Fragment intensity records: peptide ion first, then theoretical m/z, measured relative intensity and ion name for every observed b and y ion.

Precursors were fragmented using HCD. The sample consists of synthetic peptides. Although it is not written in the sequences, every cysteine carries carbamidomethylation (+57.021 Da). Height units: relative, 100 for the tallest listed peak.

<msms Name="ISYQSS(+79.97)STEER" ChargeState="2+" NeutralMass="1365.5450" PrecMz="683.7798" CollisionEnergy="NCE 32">
<mass>175.119 201.123 304.162 502.190 534.252 788.282 875.314 1166.436 1253.468</mass>
<rel_int>34 40 34 15 25 10 100 12 22</rel_int>
<ion>"y1" "b2" "y2" "y8++" "y4" "y6" "y7" "y9" "y10"</ion>
</msms>

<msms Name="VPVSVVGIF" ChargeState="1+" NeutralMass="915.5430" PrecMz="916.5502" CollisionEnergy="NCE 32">
<mass>166.086 197.128 279.170 296.197 336.192 383.229 435.260 482.297 581.366 638.387 751.471</mass>
<rel_int>3 40 5 23 4 94 3 100 36 41 16</rel_int>
<ion>"y1" "b2" "y2" "b3" "y3" "b4" "y4" "b5" "b6" "b7" "b8"</ion>
</msms>

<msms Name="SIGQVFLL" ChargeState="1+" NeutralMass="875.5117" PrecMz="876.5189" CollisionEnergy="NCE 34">
<mass>201.123 245.186 258.145 386.203 392.254 485.272 491.323 632.340 745.424</mass>
<rel_int>95 22 14 100 8 69 5 30 10</rel_int>
<ion>"b2" "y2" "b3" "b4" "y3" "b5" "y4" "b6" "b7"</ion>
</msms>

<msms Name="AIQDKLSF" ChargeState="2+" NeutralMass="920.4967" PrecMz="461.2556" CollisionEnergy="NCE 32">
<mass>166.086 185.128 253.118 313.187 425.737 428.214 494.297 609.324 669.393 737.383 756.425</mass>
<rel_int>100 59 38 11 6 7 32 54 13 81 11</rel_int>
<ion>"y1" "b2" "y2" "b3" "y7++" "b4" "y4" "y5" "b6" "y6" "b7"</ion>
</msms>

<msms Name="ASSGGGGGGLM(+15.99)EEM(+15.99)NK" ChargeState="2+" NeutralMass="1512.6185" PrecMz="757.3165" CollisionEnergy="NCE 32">
<mass>147.113 159.076 246.108 261.156 303.130 360.151 408.191 417.173 474.194 492.212 520.723 531.216 537.234 549.234 577.744 588.237 606.255 634.766 666.276 678.282 701.321 721.798 813.312 848.357 926.396 983.417 1040.439 1097.460 1106.442 1154.482 1211.503 1253.477 1268.525 1355.557</mass>
<rel_int>22 38 2 56 6 11 70 6 5 5 13 5 66 21 24 6 29 31 88 31 6 10 100 5 27 49 55 51 3 50 40 2 30 12</rel_int>
<ion>"y1" "b2" "b3" "y2" "b4" "b5" "y3" "b6" "b7" "y8++" "y9++" "b8" "y4" "y10++" "y11++" "b9" "y12++" "y13++" "y5" "y14++" "b10" "y15++" "y6" "b11" "y7" "y8" "y9" "y10" "b13" "y11" "y12" "b14" "y13" "y14"</ion>
</msms>

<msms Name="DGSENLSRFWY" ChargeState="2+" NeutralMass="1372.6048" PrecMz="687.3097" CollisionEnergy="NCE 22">
<mass>173.056 182.081 260.088 368.160 389.130 430.199 503.173 503.733 515.229 557.769 596.773 601.285 616.257 629.796 671.330 703.289 758.362 859.390 871.446 985.489 1006.459 1114.532 1192.538</mass>
<rel_int>2 43 8 40 8 9 10 14 17 4 100 6 22 1 16 5 59 30 17 22 64 5 18</rel_int>
<ion>"b2" "y1" "b3" "y2" "b4" "b8++" "b5" "b9++" "y3" "y8++" "b10++" "y9++" "b6" "y10++" "y4" "b7" "y5" "b8" "y6" "y7" "b9" "y8" "b10"</ion>
</msms>

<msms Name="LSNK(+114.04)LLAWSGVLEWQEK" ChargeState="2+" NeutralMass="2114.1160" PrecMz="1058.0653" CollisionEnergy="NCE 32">
<mass>276.155 404.214 557.304 590.293 670.388 719.336 783.472 832.420 854.509 988.510 1075.542 1261.621 1332.658 1445.742 1558.826</mass>
<rel_int>13 25 61 99 59 42 25 50 31 41 93 93 100 72 29</rel_int>
<ion>"y2" "y3" "b4" "y4" "b5" "y5" "b6" "y6" "b7" "y8" "y9" "y10" "y11" "y12" "y13"</ion>
</msms>

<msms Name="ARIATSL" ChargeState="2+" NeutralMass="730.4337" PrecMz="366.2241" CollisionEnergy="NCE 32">
<mass>132.102 219.134 228.146 341.230 412.267 513.314 600.346</mass>
<rel_int>100 46 35 18 42 44 50</rel_int>
<ion>"y1" "y2" "b2" "b3" "b4" "b5" "b6"</ion>
</msms>